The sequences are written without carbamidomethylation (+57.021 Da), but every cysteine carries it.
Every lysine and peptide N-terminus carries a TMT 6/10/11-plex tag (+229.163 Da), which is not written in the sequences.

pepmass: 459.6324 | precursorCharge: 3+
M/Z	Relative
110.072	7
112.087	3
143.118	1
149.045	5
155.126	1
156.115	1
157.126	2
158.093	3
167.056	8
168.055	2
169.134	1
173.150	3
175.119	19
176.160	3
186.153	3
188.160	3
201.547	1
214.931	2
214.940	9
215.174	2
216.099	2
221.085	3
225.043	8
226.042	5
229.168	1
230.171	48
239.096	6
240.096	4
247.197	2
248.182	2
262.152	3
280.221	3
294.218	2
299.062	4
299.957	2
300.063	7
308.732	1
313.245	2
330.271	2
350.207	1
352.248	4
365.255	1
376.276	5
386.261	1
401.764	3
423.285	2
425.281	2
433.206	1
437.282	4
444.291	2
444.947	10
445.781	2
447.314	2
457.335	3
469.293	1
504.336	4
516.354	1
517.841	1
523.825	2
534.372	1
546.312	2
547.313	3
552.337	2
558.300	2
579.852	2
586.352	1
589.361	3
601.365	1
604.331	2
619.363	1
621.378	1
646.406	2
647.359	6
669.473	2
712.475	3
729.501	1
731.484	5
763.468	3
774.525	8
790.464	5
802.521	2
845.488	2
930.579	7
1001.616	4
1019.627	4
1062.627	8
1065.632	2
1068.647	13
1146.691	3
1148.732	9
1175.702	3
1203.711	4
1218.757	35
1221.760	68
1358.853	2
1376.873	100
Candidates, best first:
#1 KGSAAGAK | 0.90
PTMs: only the fixed ones | Chemical formula: C52[13C]12H112N13[15N]3O16 | Monoisotopic mass: 1375.8756 Da | Precursor error: -0.2 ppm | Explained intensity: 18% | Bonds covered: 6 of 7 | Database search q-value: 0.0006 | Protein match: Tetratricopeptide repeat protein 9A (TTC9, Q92623) | Species: Homo sapiens | Observed mass: 1375.875 Da | Order not shown by the fragments: G2-S3
Matched peaks:
tag ion	230.171
b1 2+	294.218
y1	376.276
b4 2+	401.764
b5 2+	437.282
y2	447.314
y3	504.336
y5	646.406
b3	731.484
a4	774.525
y7	790.464
b4	802.521
b6	930.579
b7	1001.616

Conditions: Sample: Homo sapiens. Conditions of this sample: strain: iPSC line with NKX2-1 GFP and SFTPC tdTomato reporters; material: iPSC-derived alveolar epithelial type 2 cells; genotype: doxycycline-inducible KRAS G12D in AAVS1; extract: whole proteome; tmt mix: doxycycline vs vehicle. The protein sample was treated with trypsin for digestion. Tandem mass spectra were obtained on Q Exactive HF-X. Fragment peaks have been charge-reduced to 1+ wherever their charge could be determined.